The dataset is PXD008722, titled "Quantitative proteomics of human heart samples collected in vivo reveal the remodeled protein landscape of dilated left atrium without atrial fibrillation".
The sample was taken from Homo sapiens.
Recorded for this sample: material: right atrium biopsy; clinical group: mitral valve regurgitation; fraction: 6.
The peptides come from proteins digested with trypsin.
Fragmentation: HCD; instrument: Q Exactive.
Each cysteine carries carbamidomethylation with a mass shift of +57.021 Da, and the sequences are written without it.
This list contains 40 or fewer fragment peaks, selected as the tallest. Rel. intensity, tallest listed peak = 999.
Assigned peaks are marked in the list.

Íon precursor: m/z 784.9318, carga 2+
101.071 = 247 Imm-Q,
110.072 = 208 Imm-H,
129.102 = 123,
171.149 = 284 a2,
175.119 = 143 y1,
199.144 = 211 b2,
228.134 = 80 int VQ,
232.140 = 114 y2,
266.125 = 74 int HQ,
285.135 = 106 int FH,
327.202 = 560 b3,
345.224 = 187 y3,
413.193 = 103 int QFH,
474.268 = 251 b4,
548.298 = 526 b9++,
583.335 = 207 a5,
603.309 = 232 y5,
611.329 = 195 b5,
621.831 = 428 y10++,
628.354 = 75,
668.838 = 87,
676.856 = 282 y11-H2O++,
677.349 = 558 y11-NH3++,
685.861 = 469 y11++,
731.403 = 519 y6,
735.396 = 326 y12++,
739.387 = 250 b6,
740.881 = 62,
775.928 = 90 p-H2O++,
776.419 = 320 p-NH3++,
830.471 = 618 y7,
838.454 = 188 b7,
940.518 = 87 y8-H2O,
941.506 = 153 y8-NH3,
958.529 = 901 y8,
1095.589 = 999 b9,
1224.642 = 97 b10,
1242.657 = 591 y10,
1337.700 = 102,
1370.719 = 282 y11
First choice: VVQFHQVKEELGR - 0.99
Elemental formula: C70H113N21O20
Monoisotopic mass: 1567.8471 Da
Precursor error: +1.3 ppm
Backbone bonds with an ion: 12 of 12
Protein: Coiled-coil domain-containing protein 141 (CCDC141, Q6ZP82)
Protein's organism: Homo sapiens